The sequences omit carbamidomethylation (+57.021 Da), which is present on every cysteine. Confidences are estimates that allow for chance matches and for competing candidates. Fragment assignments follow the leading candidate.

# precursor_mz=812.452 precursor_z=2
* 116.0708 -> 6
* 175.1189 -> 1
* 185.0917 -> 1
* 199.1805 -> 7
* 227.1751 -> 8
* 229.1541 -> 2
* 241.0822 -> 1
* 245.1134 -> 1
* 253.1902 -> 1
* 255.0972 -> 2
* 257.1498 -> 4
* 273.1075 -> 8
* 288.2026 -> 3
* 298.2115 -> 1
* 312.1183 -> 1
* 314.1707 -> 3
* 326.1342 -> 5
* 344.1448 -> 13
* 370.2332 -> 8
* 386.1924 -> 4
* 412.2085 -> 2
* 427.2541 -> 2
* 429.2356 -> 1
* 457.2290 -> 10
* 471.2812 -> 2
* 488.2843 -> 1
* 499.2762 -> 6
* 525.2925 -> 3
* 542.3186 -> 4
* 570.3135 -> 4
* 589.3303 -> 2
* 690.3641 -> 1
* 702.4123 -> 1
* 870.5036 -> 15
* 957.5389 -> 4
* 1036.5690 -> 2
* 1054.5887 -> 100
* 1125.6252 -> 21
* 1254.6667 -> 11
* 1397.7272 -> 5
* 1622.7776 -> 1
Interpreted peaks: y1 +R at 175.12; y2 +L at 288.20; y4 +AE at 488.28; y5 +T at 589.33; y6 +L at 702.41; y8 +PA at 870.50; y9 +S at 957.54; y10 +P at 1054.59; y11 +A at 1125.63; y12 +E at 1254.67; y13 +E[Methyl] at 1397.73; b2 +LL at 227.18; b3 +E[Methyl] at 370.23; b4 +E at 499.28; b5 +A at 570.31; y10-H2O at 1036.57; y13-H2O++ at 690.36; a2 at 199.18; a4 at 471.28; a5 at 542.32; int(PS) at 185.09; int(LE[Methyl]-CO) at 229.15; int(E[Methyl]E-CO) at 245.11; int(E[Methyl]E-H2O) at 255.10; int(LE[Methyl]) at 257.15; int(E[Methyl]E) at 273.11; int(AEL) at 314.17; int(E[Methyl]EA-H2O) at 326.13; int(E[Methyl]EA) at 344.14; int(LE[Methyl]E) at 386.19; int(LE[Methyl]EA) at 457.23
Leading candidate: LLE[Methyl]EAPSPALTAELR 90%
Modifications: methylation on E3 | Monoisotopic mass: 1622.8879 Da | Bonds covered: 11 of 14 | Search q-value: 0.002 | Precursor neutral mass: 1622.889 Da | Order not shown by the fragments: P8-A9, A12-E13

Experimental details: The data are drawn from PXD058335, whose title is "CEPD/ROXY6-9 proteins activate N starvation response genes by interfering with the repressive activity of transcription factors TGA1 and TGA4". Taxonomy: Arabidopsis thaliana. Proximity labeling (TurboID) was used to identify proteins near the glutaredoxin-like protein ROXY9/CEPD in Arabidopsis roots, to understand how CEPDs activate nitrogen starvation response genes through TGA1/TGA4 transcription factors. Roots from UBQ10:HA2-TurboID-ROXY9 lines (cepd quadruple mutant background) and a UBQ10:HA2-TurboID control line, grown under full-nutrition or full-to-low nitrogen transfer regimes, were biotin-labeled in 4 independent experiments. The sample: strain: Col-0; material: root; treatment: biotin 150 µM, 1 h; extract: streptavidin pull-down of biotinylated proteins. The peptides come from proteins digested with trypsin. MS used: Q Exactive HF. Fragments with a clear isotope pattern were recalculated as singly charged ions.